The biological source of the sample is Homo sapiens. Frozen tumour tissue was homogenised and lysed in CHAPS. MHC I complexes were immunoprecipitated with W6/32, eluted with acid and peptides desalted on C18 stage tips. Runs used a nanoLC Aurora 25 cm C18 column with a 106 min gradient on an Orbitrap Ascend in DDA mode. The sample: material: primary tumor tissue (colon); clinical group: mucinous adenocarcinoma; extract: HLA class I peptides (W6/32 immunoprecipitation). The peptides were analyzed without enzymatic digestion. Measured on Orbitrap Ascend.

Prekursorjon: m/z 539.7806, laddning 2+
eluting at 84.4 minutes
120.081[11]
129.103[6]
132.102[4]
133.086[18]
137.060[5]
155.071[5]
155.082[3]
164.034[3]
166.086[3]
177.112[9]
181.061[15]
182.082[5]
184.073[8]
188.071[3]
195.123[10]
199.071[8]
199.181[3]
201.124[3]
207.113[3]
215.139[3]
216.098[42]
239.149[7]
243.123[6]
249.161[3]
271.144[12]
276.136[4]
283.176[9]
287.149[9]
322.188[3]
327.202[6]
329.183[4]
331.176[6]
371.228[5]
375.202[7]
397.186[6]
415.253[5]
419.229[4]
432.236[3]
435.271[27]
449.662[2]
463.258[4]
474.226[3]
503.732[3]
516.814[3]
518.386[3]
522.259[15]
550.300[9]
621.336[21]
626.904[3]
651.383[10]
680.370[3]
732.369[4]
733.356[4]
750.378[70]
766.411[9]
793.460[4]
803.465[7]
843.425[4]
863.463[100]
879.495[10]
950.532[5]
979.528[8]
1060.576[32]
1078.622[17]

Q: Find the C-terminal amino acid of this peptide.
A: Leucine or isoleucine, written L/I.

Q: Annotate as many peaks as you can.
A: [(120.081, "immonium F"), (132.102, "y1"), (199.071, "b2-NH3"), (216.098, "b2"), (329.183, "b3"), (432.236, "y7++"), (435.271, "y3"), (550.300, "y4"), (621.336, "y5"), (732.369, "y6-H2O"), (733.356, "y6-NH3"), (750.378, "y6"), (863.463, "y7")]

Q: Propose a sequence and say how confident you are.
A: SQIEADFRL, firm, 99%

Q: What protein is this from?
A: DNA topoisomerase 1 (TOP1, P11387), residues 10 to 18.

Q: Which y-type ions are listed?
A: y1, y3, y4, y5, y6 and y7.

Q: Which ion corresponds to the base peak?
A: That's y7 at m/z 863.463, in other words the last 7 residues (IEADFRL), charge 1+.

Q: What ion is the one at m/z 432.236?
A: m/z 432.236 is assigned as y7++, that is, the last 7 residues (IEADFRL), charge 2+.